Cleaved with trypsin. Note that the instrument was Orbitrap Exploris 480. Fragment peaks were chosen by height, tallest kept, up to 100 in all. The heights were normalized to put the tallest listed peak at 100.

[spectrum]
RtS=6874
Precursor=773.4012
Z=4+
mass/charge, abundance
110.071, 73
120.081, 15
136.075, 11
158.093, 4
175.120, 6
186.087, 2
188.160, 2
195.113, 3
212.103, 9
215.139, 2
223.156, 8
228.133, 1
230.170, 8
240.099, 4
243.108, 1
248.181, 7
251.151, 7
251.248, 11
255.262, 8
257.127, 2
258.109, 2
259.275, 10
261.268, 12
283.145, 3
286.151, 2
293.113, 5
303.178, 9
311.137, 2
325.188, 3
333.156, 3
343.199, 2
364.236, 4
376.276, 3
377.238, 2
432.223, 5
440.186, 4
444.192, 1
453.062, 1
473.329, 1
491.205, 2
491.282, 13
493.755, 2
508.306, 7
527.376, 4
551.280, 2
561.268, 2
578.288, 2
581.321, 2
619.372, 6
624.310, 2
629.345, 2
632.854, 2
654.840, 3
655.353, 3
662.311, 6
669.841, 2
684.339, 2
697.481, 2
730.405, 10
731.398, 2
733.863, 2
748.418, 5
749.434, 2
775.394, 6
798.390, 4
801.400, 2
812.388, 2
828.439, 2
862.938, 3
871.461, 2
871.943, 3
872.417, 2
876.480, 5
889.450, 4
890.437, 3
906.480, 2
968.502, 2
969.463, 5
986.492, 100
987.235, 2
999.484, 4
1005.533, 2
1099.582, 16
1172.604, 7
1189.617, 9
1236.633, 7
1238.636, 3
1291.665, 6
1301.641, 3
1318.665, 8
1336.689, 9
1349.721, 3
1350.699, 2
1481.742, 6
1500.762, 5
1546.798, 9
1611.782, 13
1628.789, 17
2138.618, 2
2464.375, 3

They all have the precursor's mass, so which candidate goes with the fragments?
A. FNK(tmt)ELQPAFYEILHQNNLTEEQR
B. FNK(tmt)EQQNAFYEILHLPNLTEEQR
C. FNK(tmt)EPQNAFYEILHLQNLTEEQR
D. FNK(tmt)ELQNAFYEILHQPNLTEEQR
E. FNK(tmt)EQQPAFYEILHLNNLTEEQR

Answer: B

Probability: 99%
Fragment matches:
* 110.071 = H immonium
* 120.081 = F immonium
* 136.075 = Y immonium
* 158.093 = y1-NH3
* 175.120 = y1
* 186.087 = internal NA
* 212.103 = internal PN
* 215.139 = internal LT
* 223.156 = internal LH-CO
* 228.133 = internal NL
* 230.170 = tag ion
* 240.099 = internal EQ-H2O
* 243.108 = internal QN
* 251.151 = internal LH
* 257.127 = internal QQ
* 258.109 = internal EQ
* 283.145 = internal FY-CO
* 286.151 = y2-NH3
* 293.113 = internal YE
* 303.178 = y2
* 311.137 = internal FY
* 325.188 = internal LPN
* 333.156 = internal NAF
* 364.236 = internal ILH
* 432.223 = y3
* 440.186 = internal FYE
* 493.755 = y8++
* 551.280 = b7-NH3++
* 561.268 = y4
* 619.372 = b3
* 662.311 = y5
* 730.405 = b4-H2O
* 731.398 = b4-NH3
* 748.418 = b4
* 775.394 = y6
* 862.938 = b12-NH3++
* 872.417 = y7-NH3
* 876.480 = b5
* 889.450 = y7
* 969.463 = y8-NH3
* 986.492 = y8
* 1099.582 = y9
* 1172.604 = b8-NH3
* 1189.617 = b8
* 1236.633 = y10
* 1318.665 = b9-H2O
* 1336.689 = b9
* 1349.721 = y11
* 1481.742 = b10-H2O
* 1611.782 = b11-NH3
* 1628.789 = b11